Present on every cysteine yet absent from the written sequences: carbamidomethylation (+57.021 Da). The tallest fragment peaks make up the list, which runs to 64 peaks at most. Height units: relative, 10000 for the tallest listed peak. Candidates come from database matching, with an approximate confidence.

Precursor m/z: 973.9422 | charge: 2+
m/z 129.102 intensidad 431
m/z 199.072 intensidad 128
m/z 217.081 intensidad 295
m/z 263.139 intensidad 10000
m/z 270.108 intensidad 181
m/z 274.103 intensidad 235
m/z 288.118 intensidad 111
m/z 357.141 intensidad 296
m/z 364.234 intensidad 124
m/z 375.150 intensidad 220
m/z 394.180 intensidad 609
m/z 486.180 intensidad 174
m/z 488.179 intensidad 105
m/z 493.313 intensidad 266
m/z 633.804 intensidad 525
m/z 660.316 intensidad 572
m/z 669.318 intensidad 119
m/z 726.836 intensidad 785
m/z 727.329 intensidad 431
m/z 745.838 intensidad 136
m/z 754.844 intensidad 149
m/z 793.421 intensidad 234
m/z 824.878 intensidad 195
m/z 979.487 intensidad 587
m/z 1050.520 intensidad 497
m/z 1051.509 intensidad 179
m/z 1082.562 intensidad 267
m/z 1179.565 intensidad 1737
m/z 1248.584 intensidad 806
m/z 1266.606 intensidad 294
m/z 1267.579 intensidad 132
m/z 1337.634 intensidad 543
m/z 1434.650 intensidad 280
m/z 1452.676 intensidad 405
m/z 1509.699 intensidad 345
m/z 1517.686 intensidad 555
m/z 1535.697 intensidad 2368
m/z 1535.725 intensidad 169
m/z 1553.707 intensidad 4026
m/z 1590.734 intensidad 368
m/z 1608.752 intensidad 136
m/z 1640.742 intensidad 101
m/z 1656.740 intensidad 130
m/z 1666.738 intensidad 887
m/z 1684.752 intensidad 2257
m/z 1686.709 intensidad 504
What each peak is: {"int ES-18": 199.072, "int ES": 217.081, "y2": 263.139, "int AES-18": 270.108, "int SAD": 274.103, "int AES": 288.118, "int SADT": 375.150, "y3": 394.180, "b5": 493.313, "b14(2+)": 633.804, "b15-18(2+)": 660.316, "b15(2+)": 669.318, "b16(2+)": 726.836, "b9": 793.421, "b11": 979.487, "b12": 1050.520, "b13": 1179.565, "b14-18": 1248.584, "b14": 1266.606, "b15": 1337.634, "b16-18": 1434.650, "b17-18": 1535.697, "b17": 1553.707, "b18-18": 1666.738, "b18": 1684.752}
Possible identities: {"KGPPLGGGEGEAESADTMPF": "firm, 99%"}
Modified residues: none
Chemical formula: C83H127N21O31S
Error: -1.5 ppm
Intensity explained: 84%
Bonds covered: 10 of 19
Protein match: Regulator of nonsense transcripts 2 (UPF2, Q9HAU5)
Protein's organism: Homo sapiens
Precursor neutral mass: 1945.870 Da

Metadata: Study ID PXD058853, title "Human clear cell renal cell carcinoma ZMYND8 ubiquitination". Source organism: Homo sapiens. Sample conditions: strain: HEK293T; material: cell lysate immunoprecipitate; genotype: overexpression of tagged ZMYND8, ubiquitin and SPOP. Digestion enzyme: trypsin. Acquisition was done on LTQ Orbitrap Elite. Fragment peaks have been charge-reduced to 1+ wherever their charge could be determined.